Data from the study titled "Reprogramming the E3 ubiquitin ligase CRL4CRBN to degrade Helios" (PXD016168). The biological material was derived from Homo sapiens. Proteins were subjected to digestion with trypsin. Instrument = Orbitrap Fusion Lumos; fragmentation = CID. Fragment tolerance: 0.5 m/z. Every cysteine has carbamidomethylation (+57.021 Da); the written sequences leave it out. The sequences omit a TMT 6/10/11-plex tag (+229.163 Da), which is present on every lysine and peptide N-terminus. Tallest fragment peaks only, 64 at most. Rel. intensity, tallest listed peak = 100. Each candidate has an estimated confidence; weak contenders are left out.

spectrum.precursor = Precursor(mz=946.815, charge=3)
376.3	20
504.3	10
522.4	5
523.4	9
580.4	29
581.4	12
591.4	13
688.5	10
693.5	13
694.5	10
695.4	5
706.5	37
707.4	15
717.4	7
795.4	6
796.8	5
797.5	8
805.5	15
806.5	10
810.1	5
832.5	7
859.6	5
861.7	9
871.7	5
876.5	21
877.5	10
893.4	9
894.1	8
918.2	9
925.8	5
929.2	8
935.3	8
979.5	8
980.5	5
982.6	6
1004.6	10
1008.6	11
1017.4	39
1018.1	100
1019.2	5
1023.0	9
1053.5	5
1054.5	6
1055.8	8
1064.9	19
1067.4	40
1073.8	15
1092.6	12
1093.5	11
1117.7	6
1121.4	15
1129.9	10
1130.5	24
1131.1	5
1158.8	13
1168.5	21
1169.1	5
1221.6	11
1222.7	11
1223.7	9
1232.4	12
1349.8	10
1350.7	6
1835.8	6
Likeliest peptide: MQEVDFLEQNEELQAVDSQK, 99%
Theoretical neutral mass: 2837.4159 Da; Share of listed intensity explained: 51%; Protein: Zinc finger protein 644 (ZNF644, Q9H582); Organism: Homo sapiens; Neutral mass: 2837.423 Da; Residues whose order the peaks leave open: M1-V4
Ion assignments:
1067.4	b16^2
1017.4	b15^2
706.5	y4
876.5	y6
1168.5	b18^2
376.3	y1
805.5	y5
707.4	y4 iso1
591.4	y3
1092.6	b7
1232.4	b19^2
1221.6	b8
1008.6	b15-H2O^2
1222.7	b8 iso1
1093.5	b7 iso1
688.5	y10^2
1349.8	b9
877.5	y6 iso1
1004.6	y7
504.3	y2
806.5	y5 iso1
861.7	b12^2
918.2	b13^2
979.5	b6
832.5	b5
717.4	b4
1117.7	y8
1350.7	b9 iso1
796.8	b11^2
859.6	y6-NH3
980.5	b6 iso1